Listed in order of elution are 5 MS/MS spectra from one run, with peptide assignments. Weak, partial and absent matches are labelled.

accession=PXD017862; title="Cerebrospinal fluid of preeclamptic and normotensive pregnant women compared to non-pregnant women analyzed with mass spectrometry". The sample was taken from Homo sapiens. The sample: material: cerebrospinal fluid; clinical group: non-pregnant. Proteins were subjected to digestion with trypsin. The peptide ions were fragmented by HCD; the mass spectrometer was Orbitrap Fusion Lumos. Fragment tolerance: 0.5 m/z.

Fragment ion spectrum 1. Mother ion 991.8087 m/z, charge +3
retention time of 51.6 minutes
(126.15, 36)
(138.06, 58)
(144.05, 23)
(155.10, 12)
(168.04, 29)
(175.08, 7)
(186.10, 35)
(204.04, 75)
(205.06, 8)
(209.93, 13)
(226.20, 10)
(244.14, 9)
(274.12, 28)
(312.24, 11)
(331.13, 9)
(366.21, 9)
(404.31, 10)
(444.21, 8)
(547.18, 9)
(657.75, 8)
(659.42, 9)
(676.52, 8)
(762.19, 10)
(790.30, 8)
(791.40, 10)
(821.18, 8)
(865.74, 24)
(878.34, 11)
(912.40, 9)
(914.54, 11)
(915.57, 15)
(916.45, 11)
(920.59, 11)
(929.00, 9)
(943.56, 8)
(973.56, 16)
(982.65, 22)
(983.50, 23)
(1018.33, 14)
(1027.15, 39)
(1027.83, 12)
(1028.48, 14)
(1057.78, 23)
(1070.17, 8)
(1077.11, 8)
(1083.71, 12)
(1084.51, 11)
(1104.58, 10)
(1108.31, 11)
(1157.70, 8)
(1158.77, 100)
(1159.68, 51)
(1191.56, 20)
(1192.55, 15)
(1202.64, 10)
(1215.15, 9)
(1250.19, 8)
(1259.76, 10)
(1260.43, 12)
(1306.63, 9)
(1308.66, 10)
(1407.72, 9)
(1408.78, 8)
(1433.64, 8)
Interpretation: LSENTDFLAPGVSSFTDSN[Deamidated]QQESITKR via the M+1 peak
Reliability: 65%
Competing matches: LSENTDFLAPGVSSFTDSNQ[Deamidated]QESITKR via the M+1 peak, 20%
Fragment annotation (best match):
(126.15, 36) (unassigned)
(138.06, 58) (unassigned)
(144.05, 23) (unassigned)
(155.10, 12) (unassigned)
(168.04, 29) (unassigned)
(175.08, 7) (y1)
(186.10, 35) (unassigned)
(204.04, 75) (unassigned)
(205.06, 8) (unassigned)
(209.93, 13) (unassigned)
(226.20, 10) (unassigned)
(244.14, 9) (unassigned)
(274.12, 28) (unassigned)
(312.24, 11) (b3-18)
(331.13, 9) (unassigned)
(366.21, 9) (unassigned)
(404.31, 10) (y3)
(444.21, 8) (b4)
(547.18, 9) (unassigned)
(657.75, 8) (unassigned)
(659.42, 9) (unassigned)
(676.52, 8) (unassigned)
(762.19, 10) (unassigned)
(790.30, 8) (b7-17)
(791.40, 10) (unassigned)
(821.18, 8) (unassigned)
(865.74, 24) (unassigned)
(878.34, 11) (unassigned)
(912.40, 9) (unassigned)
(914.54, 11) (y16^2)
(915.57, 15) (unassigned)
(916.45, 11) (unassigned)
(920.59, 11) (b8)
(929.00, 9) (unassigned)
(943.56, 8) (unassigned)
(973.56, 16) (b9-18)
(982.65, 22) (y18-18^2)
(983.50, 23) (unassigned)
(1018.33, 14) (unassigned)
(1027.15, 39) (y19^2)
(1027.83, 12) (unassigned)
(1028.48, 14) (unassigned)
(1057.78, 23) (unassigned)
(1070.17, 8) (unassigned)
(1077.11, 8) (unassigned)
(1083.71, 12) (y20^2)
(1084.51, 11) (unassigned)
(1104.58, 10) (y9)
(1108.31, 11) (unassigned)
(1157.70, 8) (unassigned)
(1158.77, 100) (unassigned)
(1159.68, 51) (unassigned)
(1191.56, 20) (y10)
(1192.55, 15) (y10 13C)
(1202.64, 10) (unassigned)
(1215.15, 9) (unassigned)
(1250.19, 8) (unassigned)
(1259.76, 10) (unassigned)
(1260.43, 12) (unassigned)
(1306.63, 9) (y11)
(1308.66, 10) (unassigned)
(1407.72, 9) (y12)
(1408.78, 8) (y12 13C)
(1433.64, 8) (unassigned)

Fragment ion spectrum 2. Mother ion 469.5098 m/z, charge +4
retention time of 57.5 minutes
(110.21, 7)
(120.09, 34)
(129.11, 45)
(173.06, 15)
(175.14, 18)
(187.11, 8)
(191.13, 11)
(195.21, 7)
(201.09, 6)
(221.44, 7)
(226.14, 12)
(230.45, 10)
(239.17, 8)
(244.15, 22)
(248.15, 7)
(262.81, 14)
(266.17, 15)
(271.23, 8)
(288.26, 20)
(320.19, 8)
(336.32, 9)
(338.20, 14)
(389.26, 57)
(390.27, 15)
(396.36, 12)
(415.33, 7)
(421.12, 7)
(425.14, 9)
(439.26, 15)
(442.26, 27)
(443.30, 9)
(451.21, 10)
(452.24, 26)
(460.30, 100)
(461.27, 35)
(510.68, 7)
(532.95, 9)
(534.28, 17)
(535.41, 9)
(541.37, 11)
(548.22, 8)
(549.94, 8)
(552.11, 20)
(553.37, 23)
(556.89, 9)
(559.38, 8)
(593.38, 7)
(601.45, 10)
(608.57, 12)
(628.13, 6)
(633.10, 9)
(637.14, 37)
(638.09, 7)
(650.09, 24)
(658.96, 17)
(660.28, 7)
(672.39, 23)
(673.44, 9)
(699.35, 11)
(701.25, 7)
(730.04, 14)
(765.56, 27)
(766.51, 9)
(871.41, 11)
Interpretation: SLHTLFGDKLCTVATLR
Reliability: 99%
Competing matches: none close
Modified residues: none; Explained intensity: 48%
Fragment annotation:
(110.21, 7) (H immonium)
(120.09, 34) (F immonium)
(129.11, 45) (unassigned)
(173.06, 15) (a2)
(175.14, 18) (y1)
(187.11, 8) (unassigned)
(191.13, 11) (unassigned)
(195.21, 7) (y3^2)
(201.09, 6) (b2)
(221.44, 7) (unassigned)
(226.14, 12) (unassigned)
(230.45, 10) (unassigned)
(239.17, 8) (unassigned)
(244.15, 22) (unassigned)
(248.15, 7) (unassigned)
(262.81, 14) (unassigned)
(266.17, 15) (unassigned)
(271.23, 8) (y2-17)
(288.26, 20) (y2)
(320.19, 8) (b3-18)
(336.32, 9) (unassigned)
(338.20, 14) (b3)
(389.26, 57) (y3)
(390.27, 15) (y3 13C)
(396.36, 12) (unassigned)
(415.33, 7) (unassigned)
(421.12, 7) (unassigned)
(425.14, 9) (unassigned)
(439.26, 15) (b4)
(442.26, 27) (y4-18 or y12^3)
(443.30, 9) (unassigned)
(451.21, 10) (unassigned)
(452.24, 26) (unassigned)
(460.30, 100) (y4)
(461.27, 35) (y4 13C)
(510.68, 7) (unassigned)
(532.95, 9) (unassigned)
(534.28, 17) (b5-18)
(535.41, 9) (unassigned)
(541.37, 11) (y5-18)
(548.22, 8) (unassigned)
(549.94, 8) (unassigned)
(552.11, 20) (unassigned)
(553.37, 23) (unassigned)
(556.89, 9) (b10^2)
(559.38, 8) (y5)
(593.38, 7) (unassigned)
(601.45, 10) (unassigned)
(608.57, 12) (b11^2)
(628.13, 6) (unassigned)
(633.10, 9) (unassigned)
(637.14, 37) (unassigned)
(638.09, 7) (unassigned)
(650.09, 24) (unassigned)
(658.96, 17) (b12^2)
(660.28, 7) (y6)
(672.39, 23) (unassigned)
(673.44, 9) (unassigned)
(699.35, 11) (b6 or b13-18^2)
(701.25, 7) (unassigned)
(730.04, 14) (unassigned)
(765.56, 27) (unassigned)
(766.51, 9) (unassigned)
(871.41, 11) (b8)

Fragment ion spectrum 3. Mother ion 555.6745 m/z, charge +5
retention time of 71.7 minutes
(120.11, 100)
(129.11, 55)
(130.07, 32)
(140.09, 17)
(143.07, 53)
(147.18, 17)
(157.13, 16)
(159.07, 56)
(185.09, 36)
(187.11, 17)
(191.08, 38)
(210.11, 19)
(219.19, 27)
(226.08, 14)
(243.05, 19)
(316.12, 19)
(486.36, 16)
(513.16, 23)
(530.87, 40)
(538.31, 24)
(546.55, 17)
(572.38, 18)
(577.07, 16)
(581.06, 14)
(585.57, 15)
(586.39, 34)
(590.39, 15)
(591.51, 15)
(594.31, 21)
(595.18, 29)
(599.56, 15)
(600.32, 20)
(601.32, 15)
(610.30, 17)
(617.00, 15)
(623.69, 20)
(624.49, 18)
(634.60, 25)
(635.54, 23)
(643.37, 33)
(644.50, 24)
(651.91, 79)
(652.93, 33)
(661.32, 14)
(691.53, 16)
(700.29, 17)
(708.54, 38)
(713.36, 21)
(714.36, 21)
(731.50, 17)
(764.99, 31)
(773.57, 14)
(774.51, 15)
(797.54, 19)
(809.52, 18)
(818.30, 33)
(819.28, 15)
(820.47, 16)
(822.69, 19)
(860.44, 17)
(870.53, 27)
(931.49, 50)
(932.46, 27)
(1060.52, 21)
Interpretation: SMGGKEDLIWELLNQAQ[Deamidated]EHFGKDK
Reliability: 90%
Competing matches: none close
Modified residues: deamidation on Q17; Explained intensity: 45%
Fragment annotation:
(120.11, 100) (F immonium)
(129.11, 55) (y1-18)
(130.07, 32) (unassigned)
(140.09, 17) (unassigned)
(143.07, 53) (unassigned)
(147.18, 17) (y1)
(157.13, 16) (unassigned)
(159.07, 56) (W immonium)
(185.09, 36) (unassigned)
(187.11, 17) (unassigned)
(191.08, 38) (a2)
(210.11, 19) (unassigned)
(219.19, 27) (b2)
(226.08, 14) (unassigned)
(243.05, 19) (unassigned)
(316.12, 19) (unassigned)
(486.36, 16) (unassigned)
(513.16, 23) (unassigned)
(530.87, 40) (y9^2)
(538.31, 24) (unassigned)
(546.55, 17) (unassigned)
(572.38, 18) (b6-18)
(577.07, 16) (unassigned)
(581.06, 14) (unassigned)
(585.57, 15) (unassigned)
(586.39, 34) (unassigned)
(590.39, 15) (b6)
(591.51, 15) (unassigned)
(594.31, 21) (y5)
(595.18, 29) (unassigned)
(599.56, 15) (unassigned)
(600.32, 20) (unassigned)
(601.32, 15) (unassigned)
(610.30, 17) (unassigned)
(617.00, 15) (unassigned)
(623.69, 20) (unassigned)
(624.49, 18) (unassigned)
(634.60, 25) (unassigned)
(635.54, 23) (unassigned)
(643.37, 33) (unassigned)
(644.50, 24) (unassigned)
(651.91, 79) (y11^2)
(652.93, 33) (unassigned)
(661.32, 14) (unassigned)
(691.53, 16) (unassigned)
(700.29, 17) (unassigned)
(708.54, 38) (y12^2)
(713.36, 21) (y6-18)
(714.36, 21) (unassigned)
(731.50, 17) (y6)
(764.99, 31) (y13^2)
(773.57, 14) (unassigned)
(774.51, 15) (unassigned)
(797.54, 19) (unassigned)
(809.52, 18) (unassigned)
(818.30, 33) (b8)
(819.28, 15) (b8 13C)
(820.47, 16) (unassigned)
(822.69, 19) (unassigned)
(860.44, 17) (y7)
(870.53, 27) (unassigned)
(931.49, 50) (b9)
(932.46, 27) (b9 13C)
(1060.52, 21) (y9)

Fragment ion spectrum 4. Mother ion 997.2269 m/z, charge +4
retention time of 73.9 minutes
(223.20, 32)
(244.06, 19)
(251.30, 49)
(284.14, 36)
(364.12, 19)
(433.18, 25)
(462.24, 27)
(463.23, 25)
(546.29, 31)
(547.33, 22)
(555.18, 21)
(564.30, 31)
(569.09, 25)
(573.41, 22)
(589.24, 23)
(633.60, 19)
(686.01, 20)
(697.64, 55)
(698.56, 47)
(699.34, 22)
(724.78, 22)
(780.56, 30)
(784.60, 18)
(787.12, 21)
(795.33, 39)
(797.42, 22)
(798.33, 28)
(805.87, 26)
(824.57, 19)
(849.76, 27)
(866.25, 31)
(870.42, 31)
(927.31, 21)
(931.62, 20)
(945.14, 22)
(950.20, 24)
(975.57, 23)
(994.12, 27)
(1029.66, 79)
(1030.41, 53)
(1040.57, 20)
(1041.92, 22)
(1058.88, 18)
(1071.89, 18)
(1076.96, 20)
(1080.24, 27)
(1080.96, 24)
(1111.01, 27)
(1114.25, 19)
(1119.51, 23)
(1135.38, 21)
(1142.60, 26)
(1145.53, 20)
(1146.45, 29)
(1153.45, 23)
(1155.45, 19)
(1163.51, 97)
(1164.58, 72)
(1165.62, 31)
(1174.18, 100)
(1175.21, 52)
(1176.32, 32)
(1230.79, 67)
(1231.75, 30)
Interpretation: HLIVTPSGC[Carbamidomethyl]GEQ[Deamidated]NMIGMTPTVIAVHYLDETEQWEK via the M+1 peak
Reliability: 85%
Competing matches: none of these, 15%
Modified residues: carbamidomethylation on C9 and deamidation on Q12; Explained intensity: 26%
Fragment annotation:
(223.20, 32) (a2)
(244.06, 19) (unassigned)
(251.30, 49) (b2)
(284.14, 36) (unassigned)
(364.12, 19) (b3)
(433.18, 25) (unassigned)
(462.24, 27) (y3)
(463.23, 25) (unassigned)
(546.29, 31) (b5-18)
(547.33, 22) (unassigned)
(555.18, 21) (unassigned)
(564.30, 31) (b5)
(569.09, 25) (unassigned)
(573.41, 22) (unassigned)
(589.24, 23) (y9^2)
(633.60, 19) (unassigned)
(686.01, 20) (unassigned)
(697.64, 55) (unassigned)
(698.56, 47) (unassigned)
(699.34, 22) (unassigned)
(724.78, 22) (unassigned)
(780.56, 30) (unassigned)
(784.60, 18) (unassigned)
(787.12, 21) (unassigned)
(795.33, 39) (unassigned)
(797.42, 22) (unassigned)
(798.33, 28) (unassigned)
(805.87, 26) (unassigned)
(824.57, 19) (y13^2)
(849.76, 27) (unassigned)
(866.25, 31) (unassigned)
(870.42, 31) (unassigned)
(927.31, 21) (unassigned)
(931.62, 20) (unassigned)
(945.14, 22) (unassigned)
(950.20, 24) (unassigned)
(975.57, 23) (unassigned)
(994.12, 27) (unassigned)
(1029.66, 79) (y17^2)
(1030.41, 53) (unassigned)
(1040.57, 20) (unassigned)
(1041.92, 22) (unassigned)
(1058.88, 18) (unassigned)
(1071.89, 18) (unassigned)
(1076.96, 20) (unassigned)
(1080.24, 27) (y18^2)
(1080.96, 24) (unassigned)
(1111.01, 27) (unassigned)
(1114.25, 19) (unassigned)
(1119.51, 23) (unassigned)
(1135.38, 21) (unassigned)
(1142.60, 26) (unassigned)
(1145.53, 20) (y19^2)
(1146.45, 29) (unassigned)
(1153.45, 23) (unassigned)
(1155.45, 19) (unassigned)
(1163.51, 97) (unassigned)
(1164.58, 72) (unassigned)
(1165.62, 31) (unassigned)
(1174.18, 100) (y20^2)
(1175.21, 52) (unassigned)
(1176.32, 32) (unassigned)
(1230.79, 67) (y21^2)
(1231.75, 30) (unassigned)

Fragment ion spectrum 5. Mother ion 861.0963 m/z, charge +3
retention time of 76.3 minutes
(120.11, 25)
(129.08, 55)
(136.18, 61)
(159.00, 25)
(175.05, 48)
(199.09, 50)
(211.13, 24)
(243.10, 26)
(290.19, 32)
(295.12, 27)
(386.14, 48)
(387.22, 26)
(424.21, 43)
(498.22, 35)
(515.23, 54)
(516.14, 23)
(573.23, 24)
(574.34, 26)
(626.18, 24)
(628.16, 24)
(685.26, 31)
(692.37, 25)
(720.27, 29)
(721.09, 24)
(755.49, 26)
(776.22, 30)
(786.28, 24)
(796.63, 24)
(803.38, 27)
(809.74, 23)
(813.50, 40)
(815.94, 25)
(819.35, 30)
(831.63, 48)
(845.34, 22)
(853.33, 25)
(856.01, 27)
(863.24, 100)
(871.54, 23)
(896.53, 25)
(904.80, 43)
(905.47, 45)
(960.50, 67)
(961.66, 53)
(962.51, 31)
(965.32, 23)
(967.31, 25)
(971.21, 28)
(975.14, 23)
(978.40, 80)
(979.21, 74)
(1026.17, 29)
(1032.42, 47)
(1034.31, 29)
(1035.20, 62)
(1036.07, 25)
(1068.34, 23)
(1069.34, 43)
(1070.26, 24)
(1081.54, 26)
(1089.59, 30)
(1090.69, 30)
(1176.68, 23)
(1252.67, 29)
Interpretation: Q[Deamidated]KPDGVFQEDAPVIHQEM[Oxidation]IGGLR
Reliability: 45%
Competing matches: QKPDGVFQ[Deamidated]EDAPVIHQEM[Oxidation]IGGLR, 5%; none of these, 50%
Fragment annotation (best match):
(120.11, 25) (F immonium)
(129.08, 55) (unassigned)
(136.18, 61) (unassigned)
(159.00, 25) (unassigned)
(175.05, 48) (y1)
(199.09, 50) (unassigned)
(211.13, 24) (unassigned)
(243.10, 26) (unassigned)
(290.19, 32) (unassigned)
(295.12, 27) (unassigned)
(386.14, 48) (unassigned)
(387.22, 26) (unassigned)
(424.21, 43) (unassigned)
(498.22, 35) (unassigned)
(515.23, 54) (y5)
(516.14, 23) (y5 13C)
(573.23, 24) (b10^2)
(574.34, 26) (unassigned)
(626.18, 24) (unassigned)
(628.16, 24) (unassigned)
(685.26, 31) (unassigned)
(692.37, 25) (unassigned)
(720.27, 29) (unassigned)
(721.09, 24) (unassigned)
(755.49, 26) (unassigned)
(776.22, 30) (y14^2)
(786.28, 24) (unassigned)
(796.63, 24) (unassigned)
(803.38, 27) (b22^3)
(809.74, 23) (unassigned)
(813.50, 40) (unassigned)
(815.94, 25) (unassigned)
(819.35, 30) (unassigned)
(831.63, 48) (unassigned)
(845.34, 22) (unassigned)
(853.33, 25) (unassigned)
(856.01, 27) (unassigned)
(863.24, 100) (unassigned)
(871.54, 23) (unassigned)
(896.53, 25) (unassigned)
(904.80, 43) (y16^2)
(905.47, 45) (unassigned)
(960.50, 67) (b17^2)
(961.66, 53) (unassigned)
(962.51, 31) (unassigned)
(965.32, 23) (unassigned)
(967.31, 25) (unassigned)
(971.21, 28) (unassigned)
(975.14, 23) (unassigned)
(978.40, 80) (y17^2)
(979.21, 74) (unassigned)
(1026.17, 29) (unassigned)
(1032.42, 47) (unassigned)
(1034.31, 29) (b18^2)
(1035.20, 62) (unassigned)
(1036.07, 25) (unassigned)
(1068.34, 23) (unassigned)
(1069.34, 43) (unassigned)
(1070.26, 24) (unassigned)
(1081.54, 26) (b19-18^2)
(1089.59, 30) (unassigned)
(1090.69, 30) (unassigned)
(1176.68, 23) (unassigned)
(1252.67, 29) (unassigned)